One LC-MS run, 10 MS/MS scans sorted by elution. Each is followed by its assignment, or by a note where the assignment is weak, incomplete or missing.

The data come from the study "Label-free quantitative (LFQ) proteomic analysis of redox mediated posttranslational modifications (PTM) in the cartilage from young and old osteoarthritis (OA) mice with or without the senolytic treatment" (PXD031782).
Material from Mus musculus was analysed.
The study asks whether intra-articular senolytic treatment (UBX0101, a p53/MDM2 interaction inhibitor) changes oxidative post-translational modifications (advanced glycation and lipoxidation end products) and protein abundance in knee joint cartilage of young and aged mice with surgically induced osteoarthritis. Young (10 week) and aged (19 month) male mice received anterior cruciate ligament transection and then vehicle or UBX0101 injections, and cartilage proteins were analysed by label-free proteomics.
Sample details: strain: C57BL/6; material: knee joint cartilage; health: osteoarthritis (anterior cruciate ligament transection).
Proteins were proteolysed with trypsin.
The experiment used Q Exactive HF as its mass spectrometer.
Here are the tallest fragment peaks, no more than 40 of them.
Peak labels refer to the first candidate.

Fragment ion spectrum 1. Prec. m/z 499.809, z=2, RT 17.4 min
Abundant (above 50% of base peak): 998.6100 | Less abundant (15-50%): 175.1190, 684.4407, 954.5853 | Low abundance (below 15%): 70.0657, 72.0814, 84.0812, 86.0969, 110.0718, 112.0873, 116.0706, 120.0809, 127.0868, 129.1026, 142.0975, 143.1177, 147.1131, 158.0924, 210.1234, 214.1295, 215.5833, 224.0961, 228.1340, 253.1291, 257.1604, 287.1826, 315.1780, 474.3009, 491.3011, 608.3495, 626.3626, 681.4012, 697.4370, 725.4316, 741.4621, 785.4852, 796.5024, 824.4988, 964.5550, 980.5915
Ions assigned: 175.1190 y(1)+; 474.3009 y(4)+; 684.4407 y(6)+; 785.4852 y(7)+; 214.1295 b(1)+; 315.1780 b(2)+; 626.3626 b(5)+; 725.4316 b(6)+; 824.4988 b(7)+; 158.0924 y(1)-NH3+; 257.1604 y(2)-NH3+; 608.3495 b(5)-H2O+; 287.1826 a(2)+; 697.4370 a(6)+; 796.5024 a(7)+; 491.3011 prec-NH3++; 998.6100 prec+; 70.0657 immonium P; 72.0814 immonium V; 86.0969 immonium L/I; 112.0873 immonium R-NH3
Possible peptides:
1. [+57.0215]-RTPITVVR (confidence 85%)
Matched intensity: 72%

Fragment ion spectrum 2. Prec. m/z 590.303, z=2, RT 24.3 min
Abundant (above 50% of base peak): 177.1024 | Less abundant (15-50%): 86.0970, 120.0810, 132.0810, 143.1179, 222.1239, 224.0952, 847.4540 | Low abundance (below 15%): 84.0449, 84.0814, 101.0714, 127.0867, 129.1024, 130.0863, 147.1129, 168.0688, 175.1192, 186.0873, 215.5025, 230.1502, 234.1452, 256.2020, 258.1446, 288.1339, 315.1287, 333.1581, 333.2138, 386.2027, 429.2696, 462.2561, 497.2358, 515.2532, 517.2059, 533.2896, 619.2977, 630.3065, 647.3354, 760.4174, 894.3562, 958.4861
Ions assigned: 147.1129 y(1)+; 234.1452 y(2)+; 333.2138 y(3)+; 462.2561 y(4)+; 533.2896 y(5)+; 647.3354 y(6)+; 760.4174 y(7)+; 847.4540 y(8)+; 333.1581 b(2)+; 129.1024 y(1)-H2O+; 130.0863 y(1)-NH3+; 258.1446 y(5)-H2O++; 630.3065 y(6)-NH3+; 958.4861 y(9)-NH3+; 177.1024 a(1)+; 186.0873 internal NA; 315.1287 internal NAE; 386.2027 internal SLNA; 84.0449 immonium E-H2O; 84.0814 immonium K-NH3; 86.0970 immonium L/I; 101.0714 immonium Q; 120.0810 immonium F
Possible peptides:
1. [+57.0215]-FQSLNAEVSK (confidence 75%)

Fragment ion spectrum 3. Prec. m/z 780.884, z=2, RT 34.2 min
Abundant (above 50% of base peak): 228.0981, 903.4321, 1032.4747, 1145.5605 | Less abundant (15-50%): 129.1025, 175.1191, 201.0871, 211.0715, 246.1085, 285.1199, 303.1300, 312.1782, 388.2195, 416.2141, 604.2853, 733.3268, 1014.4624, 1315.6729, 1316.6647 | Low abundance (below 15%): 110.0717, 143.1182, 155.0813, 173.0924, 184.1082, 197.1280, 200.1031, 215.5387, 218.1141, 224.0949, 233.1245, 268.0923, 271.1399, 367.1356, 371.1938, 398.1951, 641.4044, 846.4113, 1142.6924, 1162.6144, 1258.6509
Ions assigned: 175.1191 y(1)+; 312.1782 y(2)+; 604.2853 y(4)+; 733.3268 y(5)+; 846.4113 y(6)+; 903.4321 y(7)+; 1032.4747 y(8)+; 1145.5605 y(9)+; 1258.6509 y(10)+; 1315.6729 y(11)+; 246.1085 b(2)+; 303.1300 b(3)+; 416.2141 b(4)+; 1014.4624 y(8)-H2O+; 228.0981 b(2)-H2O+; 285.1199 b(3)-H2O+; 218.1141 a(2)+; 388.2195 a(4)+; 110.0717 immonium H
Possible peptides:
1. [+57.0215]-STGLIEGLEYEHR (confidence 75%)

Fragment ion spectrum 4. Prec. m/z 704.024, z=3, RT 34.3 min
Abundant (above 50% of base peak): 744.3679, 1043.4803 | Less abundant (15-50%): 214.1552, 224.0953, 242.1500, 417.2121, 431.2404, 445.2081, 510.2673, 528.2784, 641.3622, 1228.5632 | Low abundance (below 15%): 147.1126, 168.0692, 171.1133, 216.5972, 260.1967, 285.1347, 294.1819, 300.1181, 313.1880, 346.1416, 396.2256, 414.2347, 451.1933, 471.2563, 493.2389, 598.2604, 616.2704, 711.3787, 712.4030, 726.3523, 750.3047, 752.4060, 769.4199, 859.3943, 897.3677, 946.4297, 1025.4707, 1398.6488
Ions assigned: 147.1126 y(1)+; 294.1819 y(2)+; 431.2404 y(3)+; 744.3679 y(6)+; 859.3943 y(7)+; 946.4297 y(8)+; 1043.4803 y(9)+; 1228.5632 y(11)+; 171.1133 b(1)+; 242.1500 b(2)+; 313.1880 b(3)+; 414.2347 b(4)+; 528.2784 b(5)+; 641.3622 b(6)+; 712.4030 b(7)+; 769.4199 b(8)+; 726.3523 y(6)-H2O+; 1025.4707 y(9)-H2O+; 396.2256 b(4)-H2O+; 510.2673 b(5)-H2O+; 214.1552 a(2)+; 285.1347 internal HF; 300.1181 internal PSD; 451.1933 internal PSEH; 598.2604 internal PSEHF
Possible peptides:
1. [+57.0215]-IAATNLAGIGQPSDPSEHFK (confidence 90%)
Matched intensity: 74%

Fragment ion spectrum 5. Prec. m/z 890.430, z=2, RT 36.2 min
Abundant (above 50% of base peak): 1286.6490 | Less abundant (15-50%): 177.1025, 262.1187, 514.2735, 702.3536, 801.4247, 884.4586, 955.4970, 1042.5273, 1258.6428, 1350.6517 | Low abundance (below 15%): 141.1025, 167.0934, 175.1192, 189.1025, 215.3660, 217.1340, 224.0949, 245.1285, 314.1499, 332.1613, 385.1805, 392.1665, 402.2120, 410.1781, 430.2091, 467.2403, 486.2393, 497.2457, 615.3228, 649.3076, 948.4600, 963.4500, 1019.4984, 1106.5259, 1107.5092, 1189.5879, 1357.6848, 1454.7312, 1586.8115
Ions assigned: 175.1192 y(1)+; 514.2735 y(4)+; 615.3228 y(5)+; 702.3536 y(6)+; 801.4247 y(7)+; 948.4600 y(8)+; 1019.4984 y(9)+; 1106.5259 y(10)+; 1350.6517 y(12)+; 262.1187 b(2)+; 430.2091 b(4)+; 497.2457 y(4)-NH3+; 884.4586 y(8)-CH4SO+; 955.4970 y(9)-CH4SO+; 1042.5273 y(10)-CH4SO+; 1286.6490 y(12)-CH4SO+; 1357.6848 y(13)-CH4SO+; 1454.7312 y(14)-CH4SO+; 177.1025 a(1)+; 402.2120 a(4)+; 217.1340 internal PF-CO; 245.1285 internal PF; 314.1499 internal PFS-H2O; 332.1613 internal PFS
Possible peptides:
1. [+57.0215]-FGPAPFSAM[+15.9949]VSTPQNR (confidence 75%)

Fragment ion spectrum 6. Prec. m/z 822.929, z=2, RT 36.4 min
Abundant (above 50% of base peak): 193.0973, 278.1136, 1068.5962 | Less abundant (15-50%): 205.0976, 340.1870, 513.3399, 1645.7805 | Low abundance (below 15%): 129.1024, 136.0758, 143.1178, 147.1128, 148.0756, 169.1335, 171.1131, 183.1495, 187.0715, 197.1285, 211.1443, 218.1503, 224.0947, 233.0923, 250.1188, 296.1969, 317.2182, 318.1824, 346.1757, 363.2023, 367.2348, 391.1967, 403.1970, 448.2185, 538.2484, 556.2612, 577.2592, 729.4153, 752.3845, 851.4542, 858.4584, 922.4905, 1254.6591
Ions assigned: 147.1128 y(1)+; 218.1503 y(2)+; 317.2182 y(3)+; 513.3399 y(5)+; 729.4153 y(7)+; 858.4584 y(8)+; 1068.5962 y(10)+; 1254.6591 y(12)+; 278.1136 b(2)+; 391.1967 b(3)+; 448.2185 b(4)+; 577.2592 b(5)+; 129.1024 y(1)-H2O+; 193.0973 a(1)+; 250.1188 a(2)+; 363.2023 a(3)+; 143.1178 internal GI-CO; 169.1335 internal PV-CO; 171.1131 internal GI; 183.1495 internal PL-CO; 187.0715 internal GE; 197.1285 internal PV; 211.1443 internal PL; 296.1969 internal PVV; 340.1870 internal EPL; 367.2348 internal PVVA; 556.2612 internal PLESE; 136.0758 immonium Y
Possible peptides:
1. [+57.0215]-YGIGEPLESEPVVAK (confidence 70%)

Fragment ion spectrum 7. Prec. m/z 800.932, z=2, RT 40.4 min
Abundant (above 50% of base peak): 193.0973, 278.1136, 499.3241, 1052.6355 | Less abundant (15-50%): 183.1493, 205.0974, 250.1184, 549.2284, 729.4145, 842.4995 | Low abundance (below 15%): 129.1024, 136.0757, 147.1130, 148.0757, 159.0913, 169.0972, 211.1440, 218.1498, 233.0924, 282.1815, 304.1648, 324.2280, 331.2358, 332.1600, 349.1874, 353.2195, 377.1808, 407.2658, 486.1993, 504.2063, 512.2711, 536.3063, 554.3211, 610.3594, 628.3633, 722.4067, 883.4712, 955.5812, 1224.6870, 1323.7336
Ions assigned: 147.1130 y(1)+; 218.1498 y(2)+; 331.2358 y(3)+; 499.3241 y(5)+; 628.3633 y(6)+; 729.4145 y(7)+; 842.4995 y(8)+; 955.5812 y(9)+; 1052.6355 y(10)+; 1224.6870 y(12)+; 278.1136 b(2)+; 377.1808 b(3)+; 549.2284 b(5)+; 129.1024 y(1)-H2O+; 610.3594 y(6)-H2O+; 193.0973 a(1)+; 250.1184 a(2)+; 349.1874 a(3)+; 169.0972 internal PA; 183.1493 internal PI-CO; 211.1440 internal PI; 282.1815 internal PAI; 324.2280 internal PIL; 353.2195 internal PAIA; 554.3211 internal PILTE; 136.0757 immonium Y
Possible peptides:
1. [+57.0215]-YGVGDPILTEPAIAK (confidence 70%)

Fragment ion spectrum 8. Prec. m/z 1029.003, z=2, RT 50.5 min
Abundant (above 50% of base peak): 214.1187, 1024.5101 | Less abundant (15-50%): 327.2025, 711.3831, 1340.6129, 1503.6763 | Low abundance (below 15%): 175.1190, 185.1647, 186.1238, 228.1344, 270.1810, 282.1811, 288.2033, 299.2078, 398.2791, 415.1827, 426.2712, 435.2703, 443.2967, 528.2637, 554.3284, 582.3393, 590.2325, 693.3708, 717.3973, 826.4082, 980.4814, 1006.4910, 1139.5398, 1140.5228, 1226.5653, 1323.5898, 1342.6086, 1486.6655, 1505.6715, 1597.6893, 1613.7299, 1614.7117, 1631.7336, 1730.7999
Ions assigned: 175.1190 y(1)+; 288.2033 y(2)+; 435.2703 y(3)+; 582.3393 y(4)+; 711.3831 y(5)+; 826.4082 y(6)+; 1024.5101 y(8)+; 1139.5398 y(9)+; 1226.5653 y(10)+; 1340.6129 y(11)+; 1503.6763 y(12)+; 1631.7336 y(13)+; 1730.7999 y(14)+; 214.1187 b(2)+; 327.2025 b(3)+; 426.2712 b(4)+; 554.3284 b(5)+; 717.3973 b(6)+; 693.3708 y(5)-H2O+; 1006.4910 y(8)-H2O+; 1323.5898 y(11)-NH3+; 1613.7299 y(13)-H2O+; 1614.7117 y(13)-NH3+; 186.1238 a(2)+; 299.2078 a(3)+; 398.2791 a(4)+; 228.1344 internal VQ; 270.1810 internal GLV
Possible peptides:
1. [+57.0215]-VGLVQYNSDPTDEFFLR (confidence 75%)

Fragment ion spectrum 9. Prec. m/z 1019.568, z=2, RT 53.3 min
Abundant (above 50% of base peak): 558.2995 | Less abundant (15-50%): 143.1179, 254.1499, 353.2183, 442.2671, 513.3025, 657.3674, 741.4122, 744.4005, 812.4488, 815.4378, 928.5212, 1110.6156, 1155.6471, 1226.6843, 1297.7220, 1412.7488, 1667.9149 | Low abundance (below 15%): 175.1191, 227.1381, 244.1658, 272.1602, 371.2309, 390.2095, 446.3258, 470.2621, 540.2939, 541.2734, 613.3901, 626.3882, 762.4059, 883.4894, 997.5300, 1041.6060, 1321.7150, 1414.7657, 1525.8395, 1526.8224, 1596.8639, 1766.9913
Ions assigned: 175.1191 y(1)+; 390.2095 y(3)+; 558.2995 y(5)+; 657.3674 y(6)+; 744.4005 y(7)+; 815.4378 y(8)+; 928.5212 y(9)+; 1041.6060 y(10)+; 1155.6471 y(11)+; 1226.6843 y(12)+; 1297.7220 y(13)+; 1412.7488 y(14)+; 1525.8395 y(15)+; 1596.8639 y(16)+; 1667.9149 y(17)+; 1766.9913 y(18)+; 272.1602 b(2)+; 371.2309 b(3)+; 442.2671 b(4)+; 513.3025 b(5)+; 626.3882 b(6)+; 741.4122 b(7)+; 812.4488 b(8)+; 883.4894 b(9)+; 997.5300 b(10)+; 1110.6156 b(11)+; 540.2939 y(5)-H2O+; 541.2734 y(5)-NH3+; 254.1499 b(2)-H2O+; 353.2183 b(3)-H2O+; 143.1179 a(1)+; 244.1658 a(2)+
Possible peptides:
1. [+57.0215]-ITVAALDAANLLASVPASQR (confidence 75%)

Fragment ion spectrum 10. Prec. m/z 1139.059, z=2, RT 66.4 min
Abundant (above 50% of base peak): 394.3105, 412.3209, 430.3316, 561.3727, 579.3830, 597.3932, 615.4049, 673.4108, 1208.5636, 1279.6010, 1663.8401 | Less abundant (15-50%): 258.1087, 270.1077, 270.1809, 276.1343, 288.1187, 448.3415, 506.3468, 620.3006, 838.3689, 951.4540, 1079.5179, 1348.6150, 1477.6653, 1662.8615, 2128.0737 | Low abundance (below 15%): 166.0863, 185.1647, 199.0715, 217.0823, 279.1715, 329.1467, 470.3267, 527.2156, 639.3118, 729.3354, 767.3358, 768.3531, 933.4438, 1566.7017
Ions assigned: 166.0863 y(1)+; 279.1715 y(2)+; 276.1343 b(2)+; 620.3006 b(6)+; 767.3358 b(7)+; 838.3689 b(8)+; 951.4540 b(9)+; 1079.5179 b(10)+; 1208.5636 b(11)+; 1279.6010 b(12)+; 1566.7017 b(15)+; 933.4438 b(9)-H2O+; 1348.6150 b(13)-H2O+; 1477.6653 b(14)-H2O+; 270.1077 internal EAS-H2O; 270.1809 internal LVG; 288.1187 internal EAS; 329.1467 internal QEA
Possible peptides:
1. FQSSAVM[+15.9949]ALQEASEAYLVGLF (confidence 99%)
Matched intensity: 35%